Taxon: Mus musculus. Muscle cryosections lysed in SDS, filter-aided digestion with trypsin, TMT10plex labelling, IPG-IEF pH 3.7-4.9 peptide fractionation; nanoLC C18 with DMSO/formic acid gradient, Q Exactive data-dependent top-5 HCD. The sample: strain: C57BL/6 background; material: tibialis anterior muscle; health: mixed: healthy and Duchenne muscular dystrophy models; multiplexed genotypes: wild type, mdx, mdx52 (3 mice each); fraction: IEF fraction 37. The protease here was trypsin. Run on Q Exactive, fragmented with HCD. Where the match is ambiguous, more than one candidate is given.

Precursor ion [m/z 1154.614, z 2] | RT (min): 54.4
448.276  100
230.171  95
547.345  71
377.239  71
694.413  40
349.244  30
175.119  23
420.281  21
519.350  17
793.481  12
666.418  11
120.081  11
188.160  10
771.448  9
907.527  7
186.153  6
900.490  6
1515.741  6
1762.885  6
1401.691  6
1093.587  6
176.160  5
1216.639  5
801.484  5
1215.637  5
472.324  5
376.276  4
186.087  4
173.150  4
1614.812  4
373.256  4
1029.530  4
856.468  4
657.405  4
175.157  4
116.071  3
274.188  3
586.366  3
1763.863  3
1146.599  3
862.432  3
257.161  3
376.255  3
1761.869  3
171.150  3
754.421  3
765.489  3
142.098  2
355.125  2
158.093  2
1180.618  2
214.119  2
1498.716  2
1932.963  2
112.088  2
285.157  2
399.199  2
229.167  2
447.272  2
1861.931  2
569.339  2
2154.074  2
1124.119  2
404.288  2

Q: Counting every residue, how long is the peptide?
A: The peptide has 19 residues.

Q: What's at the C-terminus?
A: Residue: arginine (R).

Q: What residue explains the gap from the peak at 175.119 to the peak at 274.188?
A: The gap amounts to 99.069; the matching residue is valine (V) at residue mass 99.068.

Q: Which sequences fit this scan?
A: [TMT6plex]-FAVFVNGESVEENANVVVR
Probability: 99%

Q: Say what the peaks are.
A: 112.088: imm R-NH3, 120.081: imm F, 158.093: y1-NH3, 175.119: y1, 186.087: int NA, 214.119: int VN, 230.171: whole tag, 257.161: y2-NH3, 274.188: y2, 285.157: int ANV, 349.244: a1, 373.256: y3, 377.239: b1, 399.199: int NANV, 420.281: a2, 448.276: b2, 472.324: y4, 519.350: a3, 547.345: b3, 569.339: y5-NH3, 586.366: y5, 657.405: y6, 666.418: a4, 694.413: b4, 754.421: y7-NH3, 765.489: a5, 771.448: y7, 793.481: b5, 900.490: y8, 907.527: b6, 1029.530: y9, 1093.587: b8, 1180.618: b9, 1215.637: y11, 1216.639: y11 iso1, 1401.691: y13, 1498.716: y14-NH3, 1515.741: y14, 1614.812: y15, 1761.869: y16

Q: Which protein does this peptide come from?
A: Ryanodine receptor 1 (Ryr1, E9PZQ0), residues 2338 to 2356.

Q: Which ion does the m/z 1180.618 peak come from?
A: The peak at m/z 1180.618 comes from b9, that is, the first 9 residues (FAVFVNGES), charge 1+.

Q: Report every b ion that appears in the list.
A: b1, b2, b3, b4, b5, b6, b8 and b9.

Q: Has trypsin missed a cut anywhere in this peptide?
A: Zero missed sites.